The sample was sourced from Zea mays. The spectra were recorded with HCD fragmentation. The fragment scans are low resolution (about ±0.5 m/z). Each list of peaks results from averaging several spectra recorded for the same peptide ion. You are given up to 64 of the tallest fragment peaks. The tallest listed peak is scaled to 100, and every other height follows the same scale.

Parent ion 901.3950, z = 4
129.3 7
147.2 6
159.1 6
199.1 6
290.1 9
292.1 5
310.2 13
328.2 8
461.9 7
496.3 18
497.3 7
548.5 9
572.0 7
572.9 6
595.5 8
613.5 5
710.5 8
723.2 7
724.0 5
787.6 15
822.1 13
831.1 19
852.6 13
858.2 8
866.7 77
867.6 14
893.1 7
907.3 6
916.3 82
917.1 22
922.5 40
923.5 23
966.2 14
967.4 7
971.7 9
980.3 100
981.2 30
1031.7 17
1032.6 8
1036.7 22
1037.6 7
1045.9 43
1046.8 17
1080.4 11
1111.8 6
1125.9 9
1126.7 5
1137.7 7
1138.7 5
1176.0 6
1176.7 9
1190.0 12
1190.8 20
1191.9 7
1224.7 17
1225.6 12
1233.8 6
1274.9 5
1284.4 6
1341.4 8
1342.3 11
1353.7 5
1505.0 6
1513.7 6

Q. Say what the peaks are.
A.
147.2 → y1+
159.1 → imm. W
310.2 → y2+
461.9 → y7++
496.3 → y3+
497.3 → y3+ iso1
595.5 → y4+
710.5 → y5+
723.2 → b12++
787.6 → b13++
831.1 → b14++
866.7 → b15++
916.3 → b16++
922.5 → y7+
923.5 → y7+ iso1
980.3 → b17++
1031.7 → b9+
1032.6 → b9+ iso1
1036.7 → y8+
1037.6 → y8+ iso1
1045.9 → b18++
1080.4 → y18++
1125.9 → b19++
1137.7 → y9+
1138.7 → y9+ iso1
1190.0 → b20++
1224.7 → y10+
1225.6 → y10+ iso1
1233.8 → b21++
1284.4 → b22++
1341.4 → b23++
1353.7 → y11+
1505.0 → b26++
1513.7 → y12+

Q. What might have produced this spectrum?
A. {"RVNTESC[Carbamidomethyl]PSRQEESAVQMC[Carbamidomethyl]ESTNPDDVWYK": "secure"}

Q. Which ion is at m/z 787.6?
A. The signal at m/z 787.6 is annotated b13++: the first 13 residues (RVNTESCPSRQEE), charge 2+.

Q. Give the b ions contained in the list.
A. b9, b12, b13, b14, b15, b16, b17, b18, b19, b20, b21, b22, b23 and b26.

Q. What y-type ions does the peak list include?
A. y1, y2, y3, y4, y5, y7, y8, y9, y10, y11, y12 and y18.